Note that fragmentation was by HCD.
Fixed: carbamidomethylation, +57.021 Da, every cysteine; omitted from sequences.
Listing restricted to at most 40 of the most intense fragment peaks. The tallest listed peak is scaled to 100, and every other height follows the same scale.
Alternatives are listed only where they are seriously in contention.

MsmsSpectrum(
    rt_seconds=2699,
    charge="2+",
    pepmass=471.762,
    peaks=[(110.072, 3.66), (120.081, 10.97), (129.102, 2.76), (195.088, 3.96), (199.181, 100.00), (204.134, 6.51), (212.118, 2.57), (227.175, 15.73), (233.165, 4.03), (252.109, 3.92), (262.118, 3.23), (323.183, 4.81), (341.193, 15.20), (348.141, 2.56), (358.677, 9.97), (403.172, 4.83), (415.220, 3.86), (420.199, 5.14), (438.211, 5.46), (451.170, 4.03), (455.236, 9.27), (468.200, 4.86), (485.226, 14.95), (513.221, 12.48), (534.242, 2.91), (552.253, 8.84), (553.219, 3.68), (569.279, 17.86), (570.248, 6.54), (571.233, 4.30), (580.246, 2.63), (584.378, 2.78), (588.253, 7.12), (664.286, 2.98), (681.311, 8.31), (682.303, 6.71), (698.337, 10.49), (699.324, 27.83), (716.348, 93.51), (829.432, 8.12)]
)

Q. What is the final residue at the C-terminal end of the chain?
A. It is lysine (K).

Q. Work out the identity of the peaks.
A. [(199.181, "a2"), (716.348, "y6"), (699.324, "y6-NH3"), (569.279, "y5"), (227.175, "b2"), (341.193, "y3"), (513.221, "internal FNNH"), (120.081, "immonium F"), (358.677, "y6^2+"), (455.236, "y4"), (552.253, "y5-NH3"), (829.432, "y7"), (204.134, "y2"), (438.211, "y4-NH3"), (323.183, "y3-H2O"), (195.088, "internal HG"), (252.109, "internal NH"), (415.220, "y7^2+"), (110.072, "immonium H"), (262.118, "internal FN"), (129.102, "y1-H2O")]

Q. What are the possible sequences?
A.
* LIFNNHGK	0.99

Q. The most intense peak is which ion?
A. m/z 199.181 corresponds to a2, i.e. the first 2 residues (LI), charge 1+, minus CO.

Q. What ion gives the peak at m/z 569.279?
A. Peak at m/z 569.279, assigned y5: the last 5 residues (NNHGK), charge 1+.

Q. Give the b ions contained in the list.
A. b2.

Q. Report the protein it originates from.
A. AP-3 complex subunit sigma-1 (AP3S1, Q92572), residues 6 to 13.